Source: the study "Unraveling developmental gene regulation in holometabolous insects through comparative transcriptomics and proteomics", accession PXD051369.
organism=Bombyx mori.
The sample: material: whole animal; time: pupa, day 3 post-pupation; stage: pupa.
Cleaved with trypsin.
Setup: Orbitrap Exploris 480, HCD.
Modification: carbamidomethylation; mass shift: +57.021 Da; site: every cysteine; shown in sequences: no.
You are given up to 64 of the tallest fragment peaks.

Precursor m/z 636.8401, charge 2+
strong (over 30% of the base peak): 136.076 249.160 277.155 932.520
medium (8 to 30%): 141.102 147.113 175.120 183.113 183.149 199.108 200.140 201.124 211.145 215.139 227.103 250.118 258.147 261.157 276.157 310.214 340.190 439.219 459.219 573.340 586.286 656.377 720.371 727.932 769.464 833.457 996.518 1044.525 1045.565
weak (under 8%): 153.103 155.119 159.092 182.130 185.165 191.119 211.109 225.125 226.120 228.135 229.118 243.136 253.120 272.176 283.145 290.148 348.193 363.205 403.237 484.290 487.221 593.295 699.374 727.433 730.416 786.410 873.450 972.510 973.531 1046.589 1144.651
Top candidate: YIYLM[Oxidation]GLLDR
Match probability: 99%
Modifications: oxidation on M5; Formula: C59H93N13O16S; Calculated mass: 1271.6584 Da; Precursor mass error: +5.7 ppm; Bond coverage: 7 of 9
Matched peaks: 136.076 (immonium Y), 175.120 (y_1), 249.160 (a_2), 277.155 (b_2), 290.148 (y_2), 403.237 (y_3), 573.340 (y_5), 656.377 (y_6-CH4SO), 720.371 (y_6), 769.464 (y_7-CH4SO), 833.457 (y_7), 932.520 (y_8-CH4SO), 996.518 (y_8)